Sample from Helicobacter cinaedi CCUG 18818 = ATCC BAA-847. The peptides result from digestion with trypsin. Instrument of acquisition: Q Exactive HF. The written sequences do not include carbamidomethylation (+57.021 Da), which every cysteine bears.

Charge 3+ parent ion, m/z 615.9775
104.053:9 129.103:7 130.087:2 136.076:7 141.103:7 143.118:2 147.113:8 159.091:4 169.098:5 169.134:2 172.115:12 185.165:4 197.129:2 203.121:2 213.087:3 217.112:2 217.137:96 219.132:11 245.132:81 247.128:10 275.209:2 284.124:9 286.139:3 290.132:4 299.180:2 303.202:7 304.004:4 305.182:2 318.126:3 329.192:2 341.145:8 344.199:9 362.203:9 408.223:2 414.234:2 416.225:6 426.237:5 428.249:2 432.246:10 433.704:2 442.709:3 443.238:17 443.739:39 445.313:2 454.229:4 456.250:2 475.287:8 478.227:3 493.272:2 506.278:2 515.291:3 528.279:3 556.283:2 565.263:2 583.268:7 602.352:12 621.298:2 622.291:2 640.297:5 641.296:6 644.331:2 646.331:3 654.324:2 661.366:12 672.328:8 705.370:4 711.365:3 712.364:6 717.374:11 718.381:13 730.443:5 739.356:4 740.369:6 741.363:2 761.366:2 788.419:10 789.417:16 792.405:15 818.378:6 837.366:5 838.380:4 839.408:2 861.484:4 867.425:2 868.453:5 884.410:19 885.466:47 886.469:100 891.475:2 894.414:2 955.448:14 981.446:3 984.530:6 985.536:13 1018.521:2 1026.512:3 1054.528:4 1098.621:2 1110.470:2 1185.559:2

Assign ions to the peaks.
y1 +K at 147.113; y3 +SA at 305.182; y4 +G at 362.203; y5 +I at 475.287; y6 +W at 661.366; y7 +M at 792.405; y8 +V at 891.475; b4 at 528.279; b6 +SG at 672.328; b8 +PD at 884.410; b8++ at 442.709; b9 +A at 955.448; b9++ at 478.227; b11 +VM at 1185.559; y1-H2O at 129.103; y1-NH3 at 130.087; b6-H2O at 654.324; b8-H2O++ at 433.704; M immonium at 104.053; W immonium at 159.091

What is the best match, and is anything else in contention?
IREESGPDAVMWIGSAK, high, 99%
Likely also present: MLVPADGIEGVK, 2+, precursor 614.83. Ions: b2 at 245.132; y3 at 303.202; b3 at 344.199; y4 at 432.246; y6 at 602.352; y7 at 717.374; y8 at 788.419; y9 at 885.466; y10 at 984.530